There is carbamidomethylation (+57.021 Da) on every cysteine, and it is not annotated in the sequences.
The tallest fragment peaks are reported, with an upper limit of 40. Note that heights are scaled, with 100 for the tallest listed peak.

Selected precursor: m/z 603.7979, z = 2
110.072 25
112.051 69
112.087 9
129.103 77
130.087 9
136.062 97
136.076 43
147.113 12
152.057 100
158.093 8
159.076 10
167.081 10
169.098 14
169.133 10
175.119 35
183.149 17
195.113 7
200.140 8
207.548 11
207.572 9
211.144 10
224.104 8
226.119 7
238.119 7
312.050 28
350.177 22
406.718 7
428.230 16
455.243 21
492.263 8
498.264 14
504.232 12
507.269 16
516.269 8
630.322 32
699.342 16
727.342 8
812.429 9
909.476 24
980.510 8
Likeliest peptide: KAPLS[Phospho]PEQTR (99%)
Formula: C48H84N15O19P
Intensity explained: 24%
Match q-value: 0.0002
Protein: Pinin/SDK/MemA protein domain-containing protein (NCU00349, Q7RZL6)
Neutral mass: 1205.581 Da
Order not shown by the fragments: K1-A2, P3-S5, P6-T9
Assignments:
175.12	y1
630.32	y5
909.48	y8-H3PO4
350.18	y6-H3PO4++
455.24	y8-H3PO4++
699.34	y6-H3PO4
504.23	y8++
112.09	immonium R-NH3
812.43	y7-H3PO4
200.14	b2
980.51	y9-H3PO4
158.09	y1-NH3
406.72	y7-H3PO4++

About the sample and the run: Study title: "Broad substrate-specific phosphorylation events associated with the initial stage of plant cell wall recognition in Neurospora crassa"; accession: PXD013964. Organism: Neurospora crassa. Sample details: strain: FGSC 2489; genotype: wild type; medium: Vogel's salts, pre-grown on 2% sucrose; treatment: D-glucose; dose: 2 mM; time: 2 minute; extract: IMAC phosphopeptide enrichment. Protease: trypsin. The mass spectrometer was Q Exactive.